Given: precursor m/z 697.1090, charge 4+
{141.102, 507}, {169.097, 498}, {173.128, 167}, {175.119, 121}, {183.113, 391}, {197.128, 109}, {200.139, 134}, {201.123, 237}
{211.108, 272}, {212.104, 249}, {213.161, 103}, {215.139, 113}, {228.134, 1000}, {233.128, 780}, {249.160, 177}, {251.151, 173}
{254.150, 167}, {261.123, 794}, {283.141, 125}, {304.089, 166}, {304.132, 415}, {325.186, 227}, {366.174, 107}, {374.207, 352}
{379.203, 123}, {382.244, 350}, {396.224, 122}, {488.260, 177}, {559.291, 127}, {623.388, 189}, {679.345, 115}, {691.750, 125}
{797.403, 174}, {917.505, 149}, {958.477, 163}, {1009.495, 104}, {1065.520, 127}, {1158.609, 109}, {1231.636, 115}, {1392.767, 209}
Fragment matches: 382.244 is y3 +HLL; 623.388 is y5 +LQ; 1392.767 is y12; 958.477 is y16^2+; 797.403 is y20^3+; 228.134 is b2 +IN; 325.186 is b3 +P; 396.224 is b4 +A; 211.108 is b2-17; 200.139 is a2; 283.141 is int. NPA; 366.174 is int. DHI; 374.207 is int. PYL
First choice: INPAPYLTC(+57.02)ESFPHAVDHILQHLL
Certainty: strong, 90%
Other possibilities: none found
Molecular formula: C128H193N33O35S
Intensity explained: 35%
Bond coverage: 7 of 23
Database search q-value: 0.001
Protein match: Haloacid dehalogenase-like hydrolase domain-containing protein 2 (HDHD2, Q3ZCH9)
Species: Bos taurus
Neutral mass: 2784.407 Da
Order taken from the database: I1-N2, P5-T8, C9-F12, P13-I19, L20-Q21, H22-L24

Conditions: The biological material was derived from Bos taurus. Sample conditions: material: anterior pituitary; time: 21 weeks of age. Protein digestion was performed with trypsin. For these measurements the instrument was Q Exactive HF and fragmentation was done by HCD.